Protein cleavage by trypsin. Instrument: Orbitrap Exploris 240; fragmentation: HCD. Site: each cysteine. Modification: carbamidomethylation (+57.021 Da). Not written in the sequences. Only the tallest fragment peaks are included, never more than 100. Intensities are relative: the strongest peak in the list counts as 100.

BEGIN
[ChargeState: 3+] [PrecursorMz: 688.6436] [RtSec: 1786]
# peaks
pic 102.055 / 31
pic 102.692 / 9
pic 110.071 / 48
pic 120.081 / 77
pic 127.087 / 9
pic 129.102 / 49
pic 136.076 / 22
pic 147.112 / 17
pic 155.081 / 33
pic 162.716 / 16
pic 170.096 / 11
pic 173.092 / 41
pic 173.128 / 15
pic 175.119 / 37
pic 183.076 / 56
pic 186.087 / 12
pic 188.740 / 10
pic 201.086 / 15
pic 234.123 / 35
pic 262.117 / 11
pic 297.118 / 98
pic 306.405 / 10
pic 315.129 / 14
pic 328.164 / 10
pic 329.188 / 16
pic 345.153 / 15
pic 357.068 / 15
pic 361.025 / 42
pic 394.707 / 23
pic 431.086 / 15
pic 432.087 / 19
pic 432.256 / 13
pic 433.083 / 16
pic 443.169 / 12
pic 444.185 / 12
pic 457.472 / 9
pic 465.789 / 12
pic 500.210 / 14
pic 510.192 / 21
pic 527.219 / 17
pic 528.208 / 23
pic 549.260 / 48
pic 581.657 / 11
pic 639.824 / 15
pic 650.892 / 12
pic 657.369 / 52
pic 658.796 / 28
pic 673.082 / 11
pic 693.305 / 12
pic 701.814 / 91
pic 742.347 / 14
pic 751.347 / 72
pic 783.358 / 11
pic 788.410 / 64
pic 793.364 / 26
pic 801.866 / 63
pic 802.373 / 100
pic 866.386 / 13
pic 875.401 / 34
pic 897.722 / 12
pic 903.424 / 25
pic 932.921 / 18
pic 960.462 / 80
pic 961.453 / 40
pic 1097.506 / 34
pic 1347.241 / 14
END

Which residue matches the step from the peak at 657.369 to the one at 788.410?
The residue mass of methionine (M) is 131.040, which matches the gap of 131.041.

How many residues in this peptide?
18 residues in total.

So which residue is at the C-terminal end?
Arginine, R.

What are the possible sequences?
1) EANFTVSSMHGDMPQKER - 90%

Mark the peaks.
175.119 [y1]; 432.256 [y3]; 657.369 [y5]; 329.188 [y5²⁺]; 788.410 [y6]; 394.707 [y6²⁺]; 903.424 [y7]; 960.462 [y8]; 1097.506 [y9]; 549.260 [y9²⁺]; 701.814 [y12²⁺]; 751.347 [y13²⁺]; 801.866 [y14²⁺]; 875.401 [y15²⁺]; 201.086 [b2]; 315.129 [b3]; 693.305 [y12-NH3²⁺]; 742.347 [y13-H2O²⁺]; 793.364 [y14-NH3²⁺]; 866.386 [y15-H2O²⁺]; 183.076 [b2-H2O]; 297.118 [b3-H2O]; 444.185 [b4-H2O]; 102.055 [a1]; 173.092 [a2]; 186.087 [int(AN)]; 234.123 [int(NF-CO)]; 262.117 [int(NF)]; 443.169 [int(SSMH)]; 110.071 [H immonium]; 120.081 [F immonium]; 802.373 [y14²⁺ isotope]

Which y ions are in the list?
y1, y3, y5, y6, y7, y8, y9, y12, y13, y14 and y15.

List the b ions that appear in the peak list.
b2 and b3.

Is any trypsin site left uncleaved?
1 missed: after K16.